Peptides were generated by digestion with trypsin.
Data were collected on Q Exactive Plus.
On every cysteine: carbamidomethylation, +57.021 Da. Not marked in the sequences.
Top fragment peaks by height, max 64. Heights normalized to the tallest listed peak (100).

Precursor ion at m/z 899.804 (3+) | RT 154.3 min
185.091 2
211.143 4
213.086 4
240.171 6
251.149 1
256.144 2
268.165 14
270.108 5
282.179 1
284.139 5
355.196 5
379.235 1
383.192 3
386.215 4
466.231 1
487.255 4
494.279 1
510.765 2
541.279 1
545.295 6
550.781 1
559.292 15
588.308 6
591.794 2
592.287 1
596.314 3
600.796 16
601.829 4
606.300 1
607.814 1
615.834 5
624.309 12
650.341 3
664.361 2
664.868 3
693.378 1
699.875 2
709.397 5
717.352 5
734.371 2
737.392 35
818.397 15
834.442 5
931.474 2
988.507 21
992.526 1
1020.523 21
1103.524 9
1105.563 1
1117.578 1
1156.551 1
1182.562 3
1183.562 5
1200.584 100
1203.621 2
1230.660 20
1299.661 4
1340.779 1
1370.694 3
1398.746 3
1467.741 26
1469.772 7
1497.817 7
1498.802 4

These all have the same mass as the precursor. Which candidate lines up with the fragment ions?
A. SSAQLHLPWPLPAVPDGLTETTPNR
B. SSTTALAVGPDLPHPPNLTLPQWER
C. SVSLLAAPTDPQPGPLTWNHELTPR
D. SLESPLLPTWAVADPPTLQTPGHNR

(A)

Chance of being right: 0.99
Identified fragments:
1200.584: y11
737.392: b7
1467.741: y14
1020.523: b9
988.507: y9
1230.660: b11
600.796: y11++
559.292: b10++
818.397: y7
268.165: int PAV
624.309: b6
1103.524: y10
1497.817: b14
588.308: y5
270.108: int PDG
717.352: y6
284.139: int PW
615.834: b11++
709.397: a7
1183.562: y11-NH3
834.442: b8
211.143: int LP
487.255: b5
213.086: int PD
386.215: y3
1299.661: y12
383.192: int AVPD
1182.562: y11-H2O
1370.694: y13
1398.746: b13
596.314: a6
664.868: b12++ isotope
664.361: b12++
699.875: b13++
734.371: y14++
185.091: int PD-CO
931.474: y8
510.765: b9++
256.144: int PW-CO
591.794: y11-H2O++
992.526: a9
251.149: int LH
282.179: int LPA
379.235: int PLPA
1117.578: b10
550.781: b10-NH3++
592.287: y11-NH3++
606.300: b6-H2O
494.279: int LPWP